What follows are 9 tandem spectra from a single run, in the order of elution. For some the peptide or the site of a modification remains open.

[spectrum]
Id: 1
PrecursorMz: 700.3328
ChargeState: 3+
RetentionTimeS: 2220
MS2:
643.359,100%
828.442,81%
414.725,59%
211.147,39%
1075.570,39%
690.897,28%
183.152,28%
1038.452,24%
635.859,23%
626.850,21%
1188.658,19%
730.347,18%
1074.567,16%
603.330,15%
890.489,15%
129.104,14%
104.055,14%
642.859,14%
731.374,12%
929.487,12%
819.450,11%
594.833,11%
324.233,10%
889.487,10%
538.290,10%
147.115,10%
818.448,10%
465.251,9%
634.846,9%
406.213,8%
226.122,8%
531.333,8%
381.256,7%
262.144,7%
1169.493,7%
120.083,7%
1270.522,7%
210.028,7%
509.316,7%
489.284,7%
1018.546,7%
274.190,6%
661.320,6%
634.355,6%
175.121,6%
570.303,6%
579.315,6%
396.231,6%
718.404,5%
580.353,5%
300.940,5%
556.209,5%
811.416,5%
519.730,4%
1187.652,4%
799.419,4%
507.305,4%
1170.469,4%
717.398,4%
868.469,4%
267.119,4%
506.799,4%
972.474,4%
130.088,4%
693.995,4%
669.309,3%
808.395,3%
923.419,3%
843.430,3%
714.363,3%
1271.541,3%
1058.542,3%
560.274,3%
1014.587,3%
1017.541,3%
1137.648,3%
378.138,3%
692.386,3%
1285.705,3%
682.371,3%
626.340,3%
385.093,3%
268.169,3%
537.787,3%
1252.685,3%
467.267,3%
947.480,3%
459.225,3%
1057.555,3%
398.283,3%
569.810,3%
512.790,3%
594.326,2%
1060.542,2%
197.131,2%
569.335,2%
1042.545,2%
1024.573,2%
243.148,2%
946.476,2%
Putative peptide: KNSETTFDDMTPQNSQVR isolated at M+1 (confidence 0.99)
Peak labels:
175.121  y1
274.190  y2
489.284  y4
603.330  y5
828.442  y7
414.725  y7 2+
929.487  y8
465.251  y8 2+
1060.542  y9
243.148  b2
459.225  b4
560.274  b5
661.320  b6
808.395  b7
923.419  b8
1038.452  b9
519.730  b9 2+
1169.493  b10
714.363  y6-NH3
811.416  y7-NH3
406.213  y7-NH3 2+
226.122  b2-NH3
693.995  precursor-H2O 3+
104.055  Imm-M
120.083  Imm-F

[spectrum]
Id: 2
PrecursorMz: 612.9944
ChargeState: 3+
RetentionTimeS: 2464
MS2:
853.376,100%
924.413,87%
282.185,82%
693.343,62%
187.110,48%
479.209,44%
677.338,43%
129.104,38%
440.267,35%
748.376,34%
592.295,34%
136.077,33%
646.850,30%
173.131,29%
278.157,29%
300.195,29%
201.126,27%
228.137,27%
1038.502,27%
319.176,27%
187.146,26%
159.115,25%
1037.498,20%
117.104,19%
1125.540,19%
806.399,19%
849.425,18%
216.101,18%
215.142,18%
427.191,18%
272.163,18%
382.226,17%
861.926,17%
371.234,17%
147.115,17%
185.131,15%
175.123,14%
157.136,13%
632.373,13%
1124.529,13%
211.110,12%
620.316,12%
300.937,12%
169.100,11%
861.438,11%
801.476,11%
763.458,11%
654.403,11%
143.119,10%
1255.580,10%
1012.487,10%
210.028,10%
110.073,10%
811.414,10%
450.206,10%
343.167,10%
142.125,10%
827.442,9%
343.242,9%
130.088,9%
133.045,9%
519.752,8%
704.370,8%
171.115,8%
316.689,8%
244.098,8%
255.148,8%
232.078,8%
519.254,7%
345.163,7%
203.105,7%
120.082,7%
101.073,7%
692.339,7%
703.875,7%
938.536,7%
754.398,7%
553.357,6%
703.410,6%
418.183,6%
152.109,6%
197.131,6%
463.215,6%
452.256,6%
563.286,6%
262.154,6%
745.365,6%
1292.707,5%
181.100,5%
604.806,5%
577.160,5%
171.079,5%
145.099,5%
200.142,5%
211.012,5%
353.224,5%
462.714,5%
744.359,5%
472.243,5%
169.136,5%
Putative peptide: LTNTNPEQHFTLPPAR isolated at M+1 (confidence 0.90)
Peak labels:
175.123  y1
440.267  y4
553.357  y5
654.403  y6
801.476  y7
938.536  y8
1292.707  y11
646.850  y11 2+
703.875  y12 2+
754.398  y13 2+
811.414  y14 2+
215.142  b2
197.131  b2-H2O
187.146  a2
101.073  Imm-Q
110.073  Imm-H
120.082  Imm-F
704.370  y12 2+ isotope

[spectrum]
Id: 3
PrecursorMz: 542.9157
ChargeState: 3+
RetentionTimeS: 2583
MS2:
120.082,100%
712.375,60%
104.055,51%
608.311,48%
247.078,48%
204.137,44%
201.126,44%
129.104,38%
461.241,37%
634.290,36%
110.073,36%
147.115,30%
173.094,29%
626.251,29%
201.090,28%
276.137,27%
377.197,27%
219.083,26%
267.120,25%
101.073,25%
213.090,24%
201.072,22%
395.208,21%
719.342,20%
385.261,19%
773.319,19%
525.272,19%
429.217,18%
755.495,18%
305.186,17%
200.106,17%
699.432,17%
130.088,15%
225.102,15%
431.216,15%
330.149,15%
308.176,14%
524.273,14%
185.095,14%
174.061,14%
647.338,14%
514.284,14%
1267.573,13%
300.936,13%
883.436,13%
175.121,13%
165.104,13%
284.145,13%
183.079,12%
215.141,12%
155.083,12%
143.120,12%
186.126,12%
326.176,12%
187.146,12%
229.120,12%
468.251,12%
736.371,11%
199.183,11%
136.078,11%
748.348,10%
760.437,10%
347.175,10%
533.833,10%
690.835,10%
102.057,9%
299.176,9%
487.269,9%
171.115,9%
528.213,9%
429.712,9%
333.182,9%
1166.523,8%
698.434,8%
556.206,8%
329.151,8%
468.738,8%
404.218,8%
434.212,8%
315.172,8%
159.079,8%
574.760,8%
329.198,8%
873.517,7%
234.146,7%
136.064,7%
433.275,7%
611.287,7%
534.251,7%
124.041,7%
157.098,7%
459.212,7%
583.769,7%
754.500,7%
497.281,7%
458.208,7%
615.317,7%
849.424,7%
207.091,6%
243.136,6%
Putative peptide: MDITS(+27.99)DSHPFYTGK (confidence 0.80) or MDITSDS(+27.99)HPFYTGK (confidence 0.10) or something else (confidence 0.10)
The doubt is over which residue is modified.
Peak labels, assuming the first:
147.115  y1
204.137  y2
305.186  y3
468.251  y4
615.317  y5
712.375  y6
468.738  y8 2+
1166.523  y10
583.769  y10 2+
1267.573  y11
634.290  y11 2+
690.835  y12 2+
748.348  y13 2+
247.078  b2
129.104  y1-H2O
130.088  y1-NH3
186.126  y2-H2O
574.760  y10-H2O 2+
219.083  a2
104.055  Imm-M
110.073  Imm-H
120.082  Imm-F
136.078  Imm-Y

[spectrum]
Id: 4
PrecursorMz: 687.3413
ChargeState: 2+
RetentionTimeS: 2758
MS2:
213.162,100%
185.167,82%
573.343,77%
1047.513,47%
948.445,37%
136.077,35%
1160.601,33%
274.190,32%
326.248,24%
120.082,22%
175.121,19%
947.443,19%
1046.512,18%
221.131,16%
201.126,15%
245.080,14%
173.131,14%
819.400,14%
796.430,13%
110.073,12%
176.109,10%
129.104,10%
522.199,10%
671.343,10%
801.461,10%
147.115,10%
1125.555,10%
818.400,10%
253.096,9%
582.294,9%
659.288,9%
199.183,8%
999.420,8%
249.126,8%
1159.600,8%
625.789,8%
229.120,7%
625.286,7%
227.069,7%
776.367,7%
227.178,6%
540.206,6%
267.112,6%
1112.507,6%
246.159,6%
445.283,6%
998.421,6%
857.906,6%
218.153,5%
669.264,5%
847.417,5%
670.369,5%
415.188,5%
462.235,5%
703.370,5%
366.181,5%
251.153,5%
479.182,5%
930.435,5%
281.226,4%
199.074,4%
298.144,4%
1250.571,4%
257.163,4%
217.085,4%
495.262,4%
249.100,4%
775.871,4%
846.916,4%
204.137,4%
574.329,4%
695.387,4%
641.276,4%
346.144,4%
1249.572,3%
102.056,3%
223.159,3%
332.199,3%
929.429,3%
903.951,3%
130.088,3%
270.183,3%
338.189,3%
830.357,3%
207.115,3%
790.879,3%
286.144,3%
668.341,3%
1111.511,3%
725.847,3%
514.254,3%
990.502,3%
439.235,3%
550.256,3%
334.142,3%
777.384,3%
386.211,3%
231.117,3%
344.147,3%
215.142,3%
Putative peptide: FTS(+27.99)DVTLSYQGK (confidence 0.40) or something else (confidence 0.60)
Peak labels:
147.115  y1
204.137  y2
332.199  y3
495.262  y4
582.294  y5
695.387  y6
796.430  y7
1125.555  y10
249.126  b2
479.182  b4
129.104  y1-H2O
130.088  y1-NH3
231.117  b2-H2O
346.144  b3-H2O
221.131  a2
120.082  Imm-F
136.077  Imm-Y

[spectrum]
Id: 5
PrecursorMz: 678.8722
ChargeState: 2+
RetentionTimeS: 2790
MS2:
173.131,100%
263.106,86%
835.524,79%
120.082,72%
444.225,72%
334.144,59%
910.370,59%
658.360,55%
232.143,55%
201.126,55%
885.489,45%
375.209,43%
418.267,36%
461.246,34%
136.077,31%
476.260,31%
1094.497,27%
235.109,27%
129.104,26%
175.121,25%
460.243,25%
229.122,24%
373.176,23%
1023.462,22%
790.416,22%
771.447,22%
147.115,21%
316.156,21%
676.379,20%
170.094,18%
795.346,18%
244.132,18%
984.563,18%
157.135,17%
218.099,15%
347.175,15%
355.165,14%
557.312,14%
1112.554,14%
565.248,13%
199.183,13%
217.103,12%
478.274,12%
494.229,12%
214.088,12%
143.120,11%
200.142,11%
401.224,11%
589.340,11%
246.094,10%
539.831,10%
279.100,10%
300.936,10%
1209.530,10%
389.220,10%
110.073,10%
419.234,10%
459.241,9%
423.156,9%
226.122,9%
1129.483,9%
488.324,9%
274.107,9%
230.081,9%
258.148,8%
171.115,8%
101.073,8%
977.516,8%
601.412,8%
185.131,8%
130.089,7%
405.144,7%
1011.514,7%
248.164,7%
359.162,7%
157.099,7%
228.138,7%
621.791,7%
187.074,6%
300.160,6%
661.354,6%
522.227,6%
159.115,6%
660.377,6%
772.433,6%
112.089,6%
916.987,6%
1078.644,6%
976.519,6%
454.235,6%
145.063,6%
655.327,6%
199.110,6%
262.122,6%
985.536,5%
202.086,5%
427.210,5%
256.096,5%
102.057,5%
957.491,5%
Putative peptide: VGSEVNLTLPN(+0.98)GR (confidence 0.99)
Peak labels:
175.121  y1
232.143  y2
347.175  y3
444.225  y4
557.312  y5
658.360  y6
771.447  y7
885.489  y8
984.563  y9
157.099  b2
244.132  b3
373.176  b4
226.122  b3-H2O
355.165  b4-H2O
454.235  b5-H2O
129.104  a2
256.096  internal GSE-H2O
274.107  internal GSE
316.156  internal SEV
102.057  Imm-E
112.089  Imm-R-NH3

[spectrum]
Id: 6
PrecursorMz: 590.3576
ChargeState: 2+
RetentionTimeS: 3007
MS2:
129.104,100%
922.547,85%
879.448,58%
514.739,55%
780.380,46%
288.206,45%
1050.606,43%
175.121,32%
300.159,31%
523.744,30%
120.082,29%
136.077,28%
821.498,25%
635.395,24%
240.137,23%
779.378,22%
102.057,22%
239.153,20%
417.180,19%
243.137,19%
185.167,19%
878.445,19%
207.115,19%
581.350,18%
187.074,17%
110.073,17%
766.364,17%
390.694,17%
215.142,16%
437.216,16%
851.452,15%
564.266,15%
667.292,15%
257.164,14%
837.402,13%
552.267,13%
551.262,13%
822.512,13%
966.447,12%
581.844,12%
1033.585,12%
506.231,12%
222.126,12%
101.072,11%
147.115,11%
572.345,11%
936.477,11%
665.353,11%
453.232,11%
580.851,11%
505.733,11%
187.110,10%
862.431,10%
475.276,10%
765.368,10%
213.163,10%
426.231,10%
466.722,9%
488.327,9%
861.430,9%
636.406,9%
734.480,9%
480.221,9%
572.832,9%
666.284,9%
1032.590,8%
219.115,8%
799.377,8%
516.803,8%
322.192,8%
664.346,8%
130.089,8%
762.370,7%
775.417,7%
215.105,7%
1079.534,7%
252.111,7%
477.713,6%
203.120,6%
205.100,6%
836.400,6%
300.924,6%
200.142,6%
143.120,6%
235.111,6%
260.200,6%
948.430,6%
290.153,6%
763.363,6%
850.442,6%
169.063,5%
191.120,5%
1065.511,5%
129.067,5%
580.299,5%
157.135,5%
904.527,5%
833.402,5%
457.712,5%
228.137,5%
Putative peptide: KQTSVFSLLR isolated at M+1 (confidence 0.99)
Peak labels:
175.121  y1
288.206  y2
488.327  y4
635.395  y5
821.498  y7
922.547  y8
1050.606  y9
257.164  b2
1032.590  y9-H2O
1033.585  y9-NH3
516.803  y9-H2O 2+
239.153  b2-H2O
240.137  b2-NH3
580.851  precursor-H2O 2+
101.072  Imm-Q
120.082  Imm-F
581.350  precursor-H2O 2+ isotope

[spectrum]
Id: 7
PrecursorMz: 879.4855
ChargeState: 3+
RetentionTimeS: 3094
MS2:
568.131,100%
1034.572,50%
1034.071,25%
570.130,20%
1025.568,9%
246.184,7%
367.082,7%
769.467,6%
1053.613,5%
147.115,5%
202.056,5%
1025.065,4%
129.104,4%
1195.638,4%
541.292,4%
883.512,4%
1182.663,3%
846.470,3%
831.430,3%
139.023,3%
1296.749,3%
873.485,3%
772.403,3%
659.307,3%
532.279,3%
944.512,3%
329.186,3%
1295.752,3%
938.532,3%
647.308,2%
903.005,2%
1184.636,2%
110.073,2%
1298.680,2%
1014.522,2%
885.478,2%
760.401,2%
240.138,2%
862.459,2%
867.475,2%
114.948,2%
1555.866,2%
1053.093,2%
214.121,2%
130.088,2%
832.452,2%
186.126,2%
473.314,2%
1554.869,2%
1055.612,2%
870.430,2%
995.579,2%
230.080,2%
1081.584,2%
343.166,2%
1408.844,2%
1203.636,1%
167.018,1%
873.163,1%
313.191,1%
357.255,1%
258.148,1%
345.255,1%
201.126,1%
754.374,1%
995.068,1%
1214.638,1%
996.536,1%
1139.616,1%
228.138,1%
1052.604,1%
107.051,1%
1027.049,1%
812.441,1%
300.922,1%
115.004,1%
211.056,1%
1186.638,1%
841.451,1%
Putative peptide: ISASTQESRPILTGIHLALN(+0.98)GNDVK isolated at M+1 (confidence 0.90)
Peak labels:
147.115  y1
246.184  y2
532.279  y5
647.308  y6
760.401  y7
831.430  y8
944.512  y9
1081.584  y10
541.292  y10 2+
812.441  y23 3+
841.451  y24 3+
201.126  b2
1554.869  b15
846.470  b16 2+
903.005  b17 2+
938.532  b18 2+
995.068  b19 2+
1195.638  b23 2+
129.104  y1-H2O
130.088  y1-NH3
1186.638  b23-H2O 2+
873.485  precursor-NH3 3+
110.073  Imm-H
1555.866  b15 isotope

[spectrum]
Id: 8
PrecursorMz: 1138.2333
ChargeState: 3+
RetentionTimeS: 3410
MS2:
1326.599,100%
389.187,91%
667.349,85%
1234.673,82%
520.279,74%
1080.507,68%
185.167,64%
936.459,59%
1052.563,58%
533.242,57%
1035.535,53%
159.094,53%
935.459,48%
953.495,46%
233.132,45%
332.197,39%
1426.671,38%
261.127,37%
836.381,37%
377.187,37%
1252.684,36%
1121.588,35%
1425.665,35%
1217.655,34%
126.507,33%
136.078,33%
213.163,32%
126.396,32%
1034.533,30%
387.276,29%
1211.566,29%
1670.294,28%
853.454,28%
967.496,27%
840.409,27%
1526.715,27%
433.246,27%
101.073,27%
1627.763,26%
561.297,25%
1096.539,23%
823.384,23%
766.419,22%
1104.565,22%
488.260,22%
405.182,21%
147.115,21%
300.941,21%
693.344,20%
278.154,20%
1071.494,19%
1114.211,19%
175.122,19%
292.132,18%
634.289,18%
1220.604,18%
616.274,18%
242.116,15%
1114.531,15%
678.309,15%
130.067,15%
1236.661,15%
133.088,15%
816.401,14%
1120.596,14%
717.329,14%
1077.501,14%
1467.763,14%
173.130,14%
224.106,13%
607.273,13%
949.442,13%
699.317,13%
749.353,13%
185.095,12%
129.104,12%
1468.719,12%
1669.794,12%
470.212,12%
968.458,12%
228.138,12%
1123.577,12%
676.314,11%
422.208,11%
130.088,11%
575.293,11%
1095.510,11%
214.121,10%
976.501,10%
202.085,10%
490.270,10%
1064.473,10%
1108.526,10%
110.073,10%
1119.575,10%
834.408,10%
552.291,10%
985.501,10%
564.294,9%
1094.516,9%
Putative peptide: QANIHEFIVSLPSGYQTTVDDENSVFSTGQK isolated at M+1 (confidence 0.99)
Peak labels:
147.115  y1
332.197  y3
433.246  y4
520.279  y5
667.349  y6
766.419  y7
853.454  y8
967.496  y9
1096.539  y10
1211.566  y11
1326.599  y12
1425.665  y13
1526.715  y14
1627.763  y15
1080.507  y20 2+
564.294  b5
693.344  b6
840.409  b7
953.495  b8
1052.563  b9
1252.684  b11
129.104  y1-H2O
130.088  y1-NH3
1071.494  y20-H2O 2+
676.314  b6-NH3
823.384  b7-NH3
1035.535  b9-NH3
1121.588  b10-H2O
561.297  b10-H2O 2+
1234.673  b11-H2O
985.501  b18-NH3 2+
1034.533  b19-H2O 2+
101.073  a1
185.095  internal PS
185.167  internal IV-CO
202.085  internal NS
213.163  internal IV
224.106  internal PSG-H2O
228.138  internal NI
242.116  internal PSG
292.132  internal YQ
405.182  internal PSGY
533.242  internal PSGYQ
634.289  internal PSGYQT
110.073  Imm-H
136.078  Imm-Y
1426.671  y13 isotope

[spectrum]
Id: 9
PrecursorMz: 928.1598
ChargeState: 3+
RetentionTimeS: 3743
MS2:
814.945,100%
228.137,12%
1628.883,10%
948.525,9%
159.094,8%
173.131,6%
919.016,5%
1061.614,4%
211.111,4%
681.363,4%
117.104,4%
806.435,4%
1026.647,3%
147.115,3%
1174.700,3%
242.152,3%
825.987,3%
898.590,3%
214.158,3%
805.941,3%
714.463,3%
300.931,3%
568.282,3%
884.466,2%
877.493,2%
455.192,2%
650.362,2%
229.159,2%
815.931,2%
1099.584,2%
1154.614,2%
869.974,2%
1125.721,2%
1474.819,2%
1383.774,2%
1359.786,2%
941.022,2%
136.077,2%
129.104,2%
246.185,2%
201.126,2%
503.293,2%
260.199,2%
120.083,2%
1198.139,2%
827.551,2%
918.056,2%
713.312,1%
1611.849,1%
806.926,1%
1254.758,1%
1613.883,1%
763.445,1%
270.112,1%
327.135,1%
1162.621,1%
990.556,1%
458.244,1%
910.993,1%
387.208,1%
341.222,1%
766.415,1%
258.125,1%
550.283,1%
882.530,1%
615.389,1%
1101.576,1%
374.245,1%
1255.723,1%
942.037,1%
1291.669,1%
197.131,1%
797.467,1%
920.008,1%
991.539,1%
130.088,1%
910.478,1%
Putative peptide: SIWAETNVIGVSQEIYNDTISVSKK isolated at M+1 (confidence 0.90)
Peak labels:
147.115  y1
877.493  y8
991.539  y9
1154.614  y10
1611.849  y14
806.435  y14 2+
884.466  y16 2+
941.022  y17 2+
990.556  y18 2+
1162.621  y21 2+
1198.139  y22 2+
201.126  b2
387.208  b3
458.244  b4
129.104  y1-H2O
130.088  y1-NH3
173.131  a2
136.077  Imm-Y
159.094  Imm-W

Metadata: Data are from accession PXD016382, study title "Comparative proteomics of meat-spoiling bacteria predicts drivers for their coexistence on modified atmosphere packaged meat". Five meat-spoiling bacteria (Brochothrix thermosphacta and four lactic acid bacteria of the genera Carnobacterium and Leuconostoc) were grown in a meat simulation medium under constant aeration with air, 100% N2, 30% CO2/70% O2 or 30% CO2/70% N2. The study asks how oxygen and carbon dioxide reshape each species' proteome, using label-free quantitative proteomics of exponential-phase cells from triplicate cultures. Cells lysed in 8 M urea by bead beating, reduced (DTT), alkylated (chloroacetamide), trypsin digested, desalted; nanoLC C18 50 min gradient on Q Exactive HF-X, DDA, HCD, positive mode, label-free quantification. The sample: material: bacterial cells; medium: meat simulation medium; time: exponential growth phase. Proteolysis was carried out with trypsin. Fragmentation by HCD; spectra measured on Q Exactive HF-X.